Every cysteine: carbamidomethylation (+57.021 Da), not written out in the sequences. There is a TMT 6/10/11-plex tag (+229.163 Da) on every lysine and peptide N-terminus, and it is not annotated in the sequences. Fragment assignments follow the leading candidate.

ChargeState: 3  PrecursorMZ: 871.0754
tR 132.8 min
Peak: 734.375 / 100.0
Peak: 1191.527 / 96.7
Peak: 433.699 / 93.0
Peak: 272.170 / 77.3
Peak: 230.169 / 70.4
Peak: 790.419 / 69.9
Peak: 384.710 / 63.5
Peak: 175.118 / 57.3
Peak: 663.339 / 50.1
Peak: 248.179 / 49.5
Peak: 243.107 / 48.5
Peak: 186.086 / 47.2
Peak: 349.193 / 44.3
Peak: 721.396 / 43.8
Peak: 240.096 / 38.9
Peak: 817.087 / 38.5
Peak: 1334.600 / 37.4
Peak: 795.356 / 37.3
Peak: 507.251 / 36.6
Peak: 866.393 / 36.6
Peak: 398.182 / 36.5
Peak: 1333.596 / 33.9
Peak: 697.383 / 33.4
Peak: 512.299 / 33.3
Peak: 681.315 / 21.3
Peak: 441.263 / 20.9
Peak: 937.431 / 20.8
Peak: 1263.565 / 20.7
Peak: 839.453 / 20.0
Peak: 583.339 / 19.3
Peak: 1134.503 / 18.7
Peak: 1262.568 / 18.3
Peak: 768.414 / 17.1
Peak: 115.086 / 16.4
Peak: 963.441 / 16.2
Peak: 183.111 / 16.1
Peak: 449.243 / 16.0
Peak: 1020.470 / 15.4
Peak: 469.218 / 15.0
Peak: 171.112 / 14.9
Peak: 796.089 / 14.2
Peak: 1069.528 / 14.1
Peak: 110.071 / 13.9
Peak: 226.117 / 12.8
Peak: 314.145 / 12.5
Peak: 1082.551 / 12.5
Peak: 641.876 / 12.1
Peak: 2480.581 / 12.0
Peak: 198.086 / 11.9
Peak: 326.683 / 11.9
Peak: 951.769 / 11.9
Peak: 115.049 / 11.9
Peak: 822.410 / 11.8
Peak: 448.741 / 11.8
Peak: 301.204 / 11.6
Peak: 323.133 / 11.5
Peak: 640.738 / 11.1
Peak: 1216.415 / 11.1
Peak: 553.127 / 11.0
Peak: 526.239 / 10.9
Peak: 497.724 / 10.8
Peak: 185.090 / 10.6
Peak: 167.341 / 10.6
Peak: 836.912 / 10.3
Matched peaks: y1 +R 175.12, y5 507.25, y7 +GV 663.34, y8 +A 734.38, y11 +GGD 963.44, y12 +G 1020.47, y14 +GG 1134.50, y15 +G 1191.53, y16 +A 1262.57, y17 +A 1333.60, b1 +A 301.20, b5 681.32, b6 +N 795.36, b7 +A 866.39, b8 +A 937.43, b3-H3PO4 441.26, b4-H3PO4 512.30, b5-H3PO4 583.34, b6-H3PO4 697.38, b7-H3PO4 768.41, b8-H3PO4 839.45, internal AGG 186.09, internal GGQ 243.11, internal NAAG 314.15, intact tag 230.17, y16 isotope 1263.57, y17 isotope 1334.60
Candidate: AAS(ph)AANAAGGQVAAGGGGGGDAGVSTSGR [near certain]
Mods: phosphorylation on S3
Elemental formula: C97[13C]4H169N35[15N]O43P
Precursor error: +2.2 ppm
Bond coverage: 15 of 28
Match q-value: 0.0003
Taxon: Chlamydomonas reinhardtii

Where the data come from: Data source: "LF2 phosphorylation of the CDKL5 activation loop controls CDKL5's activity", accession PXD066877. Sample: Chlamydomonas reinhardtii. Sample conditions: method: TMT 6-plex, Q Exactive Plus. The peptides come from proteins digested with trypsin. Ion dissociation was performed by HCD.